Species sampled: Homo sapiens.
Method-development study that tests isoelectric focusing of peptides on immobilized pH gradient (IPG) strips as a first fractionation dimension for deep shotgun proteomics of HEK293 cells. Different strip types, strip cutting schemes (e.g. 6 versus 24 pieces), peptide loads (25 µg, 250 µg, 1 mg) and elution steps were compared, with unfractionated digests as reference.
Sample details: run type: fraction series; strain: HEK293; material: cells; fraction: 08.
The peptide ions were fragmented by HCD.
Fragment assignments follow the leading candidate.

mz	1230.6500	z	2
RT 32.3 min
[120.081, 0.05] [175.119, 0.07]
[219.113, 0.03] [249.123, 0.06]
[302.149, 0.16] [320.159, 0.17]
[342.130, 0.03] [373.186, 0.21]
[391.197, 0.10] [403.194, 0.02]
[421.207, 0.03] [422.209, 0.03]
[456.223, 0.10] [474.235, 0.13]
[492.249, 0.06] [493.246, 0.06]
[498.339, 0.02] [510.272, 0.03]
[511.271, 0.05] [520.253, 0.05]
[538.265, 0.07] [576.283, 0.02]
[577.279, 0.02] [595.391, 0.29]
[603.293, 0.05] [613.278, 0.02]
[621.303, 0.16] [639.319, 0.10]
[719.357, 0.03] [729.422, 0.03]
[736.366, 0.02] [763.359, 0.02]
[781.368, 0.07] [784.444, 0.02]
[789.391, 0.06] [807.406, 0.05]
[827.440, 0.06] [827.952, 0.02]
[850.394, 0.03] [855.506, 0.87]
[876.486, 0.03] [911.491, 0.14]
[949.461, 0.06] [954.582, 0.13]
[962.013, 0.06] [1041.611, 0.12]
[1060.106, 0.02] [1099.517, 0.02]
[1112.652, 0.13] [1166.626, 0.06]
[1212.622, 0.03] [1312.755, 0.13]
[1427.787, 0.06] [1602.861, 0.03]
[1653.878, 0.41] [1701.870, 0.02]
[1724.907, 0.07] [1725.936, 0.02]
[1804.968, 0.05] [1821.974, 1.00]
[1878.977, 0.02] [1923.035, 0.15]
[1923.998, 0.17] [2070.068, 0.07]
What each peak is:
175.119 → y(1)
498.339 → y(4)
595.391 → y(5)
855.506 → y(7)
954.582 → y(8)
1041.611 → y(9)
1112.652 → y(10)
1312.755 → y(12)
1427.787 → y(13)
1653.878 → y(15)
827.440 → y(15)^2
1724.907 → y(16)
1821.974 → y(17)
911.491 → y(17)^2
1923.035 → y(18)
962.013 → y(18)^2
2070.068 → y(19)
219.113 → b(2)
320.159 → b(3)
391.197 → b(4)
538.265 → b(5)
639.319 → b(6)
736.366 → b(7)
807.406 → b(8)
1804.968 → y(17)-17
302.149 → b(3)-18
373.186 → b(4)-18
520.253 → b(5)-18
621.303 → b(6)-18
789.391 → b(8)-18
510.272 → a(5)
249.123 → internal FT
342.130 → internal PED
421.207 → internal TAFT
613.278 → internal PEDSLA
120.081 → immonium F
Candidates, best first: {"AFTAFTPAPEDSLASVPYPPLLR": "99%"}
Mods: none
Chemical formula: C116H174N26O33
Calculated mass: 2459.2737 Da
Share of listed intensity explained: 80%
From protein: Small ribosomal subunit protein mS34 (MRPS34, P82930)
Residues: 149-171
Order not fixed by the main ion series: A1-F2, P9-E10, S12-L13, P17-Y18, P20-L22